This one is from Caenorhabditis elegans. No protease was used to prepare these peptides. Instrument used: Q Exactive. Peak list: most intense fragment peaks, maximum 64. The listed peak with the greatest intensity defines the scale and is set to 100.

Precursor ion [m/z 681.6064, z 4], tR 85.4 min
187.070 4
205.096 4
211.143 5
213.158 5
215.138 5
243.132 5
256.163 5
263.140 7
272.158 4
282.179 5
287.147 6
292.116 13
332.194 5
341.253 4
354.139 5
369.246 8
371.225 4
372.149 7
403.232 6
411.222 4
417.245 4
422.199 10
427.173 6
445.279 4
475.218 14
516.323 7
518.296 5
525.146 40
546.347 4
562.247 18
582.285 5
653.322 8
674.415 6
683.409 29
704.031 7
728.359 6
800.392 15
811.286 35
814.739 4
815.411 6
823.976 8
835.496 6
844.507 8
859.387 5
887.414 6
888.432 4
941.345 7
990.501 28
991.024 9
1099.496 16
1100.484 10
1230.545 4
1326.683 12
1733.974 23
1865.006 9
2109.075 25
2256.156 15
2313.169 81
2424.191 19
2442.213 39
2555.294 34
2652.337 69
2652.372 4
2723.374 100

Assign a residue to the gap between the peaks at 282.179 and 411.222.
Measured gap 129.043 versus residue mass 129.043: a match to glutamate (E).

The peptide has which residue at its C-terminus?
The residue is phenylalanine (F).

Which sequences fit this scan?
APLEGFEDMSGFLRTIDGIQKPRF-[Amidated] (99%)

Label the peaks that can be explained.
282.179 is b(3), 411.222 is b(4), 546.347 is y(4), 674.415 is y(5), 814.739 is y(21)³⁺, 823.976 is y(14)²⁺, 844.507 is y(7), 859.387 is b(8), 1326.683 is y(23)²⁺, 1733.974 is y(15), 1865.006 is y(16), 2109.075 is y(18), 2256.156 is y(19), 2313.169 is y(20), 2424.191 is y(21)-H2O, 2442.213 is y(21), 2555.294 is y(22), 2652.372 is y(23), 2723.374 is precursor

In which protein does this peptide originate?
FMRF-Like Peptide (flp-33, Q86G91), residues 62 to 85.

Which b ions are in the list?
b3, b4 and b8.

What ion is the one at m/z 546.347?
At m/z 546.347: y(4), corresponding to the last 4 residues (KPRF), charge 1+.